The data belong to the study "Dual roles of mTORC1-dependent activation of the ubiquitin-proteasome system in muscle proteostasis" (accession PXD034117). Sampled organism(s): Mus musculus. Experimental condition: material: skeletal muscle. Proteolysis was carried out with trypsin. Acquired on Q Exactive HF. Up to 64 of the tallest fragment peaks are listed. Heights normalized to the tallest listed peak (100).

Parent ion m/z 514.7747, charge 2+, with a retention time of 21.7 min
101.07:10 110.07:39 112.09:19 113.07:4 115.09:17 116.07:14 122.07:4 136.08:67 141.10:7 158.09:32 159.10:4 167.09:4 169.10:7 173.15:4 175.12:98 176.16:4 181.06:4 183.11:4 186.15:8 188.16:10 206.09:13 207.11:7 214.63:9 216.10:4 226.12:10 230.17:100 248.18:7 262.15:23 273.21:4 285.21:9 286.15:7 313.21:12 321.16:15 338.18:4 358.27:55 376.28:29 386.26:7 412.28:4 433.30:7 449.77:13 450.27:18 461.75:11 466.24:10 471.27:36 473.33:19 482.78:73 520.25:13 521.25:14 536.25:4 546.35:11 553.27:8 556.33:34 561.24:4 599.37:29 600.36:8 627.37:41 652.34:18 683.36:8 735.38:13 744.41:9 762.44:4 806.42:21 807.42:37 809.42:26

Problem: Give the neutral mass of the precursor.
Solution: In daltons, 1027.535, from (m/z − 1.00728) × 2.

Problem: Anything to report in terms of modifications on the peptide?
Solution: Yes, a TMT 6/10/11-plex tag on the N-terminus and oxidation on M1.

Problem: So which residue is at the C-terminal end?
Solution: The residue is arginine (R).

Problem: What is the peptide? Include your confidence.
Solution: (+229.16)-M(+15.99)VSGAYR, very strong

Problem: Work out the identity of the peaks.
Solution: y1 175.12, y2 338.18, y4 466.24, y5 553.27, y6 652.34, y1-NH3 158.09, y2-NH3 321.16, y5-NH3 536.25, b2-CH4SO 412.28, b4-CH4SO 556.33, b5-CH4SO 627.37, p-CH4SO++ 482.78, SGA internal 216.10, Imm-R-NH3 112.09, Imm-Y 136.08, tag ion 230.17

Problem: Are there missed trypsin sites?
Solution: There are none.

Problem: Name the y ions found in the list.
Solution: y1, y2, y4, y5 and y6.